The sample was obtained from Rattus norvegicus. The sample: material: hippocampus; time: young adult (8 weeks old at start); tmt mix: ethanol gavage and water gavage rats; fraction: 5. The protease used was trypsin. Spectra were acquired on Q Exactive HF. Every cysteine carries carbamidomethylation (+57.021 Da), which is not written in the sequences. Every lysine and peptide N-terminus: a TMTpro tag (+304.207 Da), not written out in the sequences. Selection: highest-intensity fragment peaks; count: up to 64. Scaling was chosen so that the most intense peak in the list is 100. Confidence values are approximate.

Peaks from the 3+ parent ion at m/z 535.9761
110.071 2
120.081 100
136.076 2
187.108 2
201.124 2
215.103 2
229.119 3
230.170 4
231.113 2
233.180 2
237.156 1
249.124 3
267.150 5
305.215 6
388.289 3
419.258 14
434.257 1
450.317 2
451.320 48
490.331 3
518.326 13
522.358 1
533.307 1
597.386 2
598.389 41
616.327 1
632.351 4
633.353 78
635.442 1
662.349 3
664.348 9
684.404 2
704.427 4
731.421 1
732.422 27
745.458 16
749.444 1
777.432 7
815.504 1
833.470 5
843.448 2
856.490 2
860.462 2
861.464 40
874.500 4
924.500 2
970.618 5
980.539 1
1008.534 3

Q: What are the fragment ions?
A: imm. F (120.081), internal VD-CO (187.108), internal VE-CO (201.124), internal VD (215.103), internal VE (229.119), intact tag (305.215), b1 (419.258), y1 (451.320), a2 (490.331), b2 (518.326), y2 (598.389), b3-NH3 (616.327), b3 (633.353), a4 (704.427), b4 (732.422), y3 (745.458), a5 (833.470), b5-H2O (843.448), y4-H2O (856.490), b5 (861.464), y4 (874.500), a6 (980.539), b6 (1008.534)

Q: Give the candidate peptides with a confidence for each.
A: NVDVEFFK
Conf.: 99%

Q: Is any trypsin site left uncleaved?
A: None were missed.

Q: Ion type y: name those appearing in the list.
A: y1, y2, y3 and y4.

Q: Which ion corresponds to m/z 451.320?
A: You are looking at y1 at m/z 451.320, which corresponds to the last residue (K), charge 1+.

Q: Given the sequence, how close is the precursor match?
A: The m/z should be 535.9759 in theory, so the error is +0.3 ppm.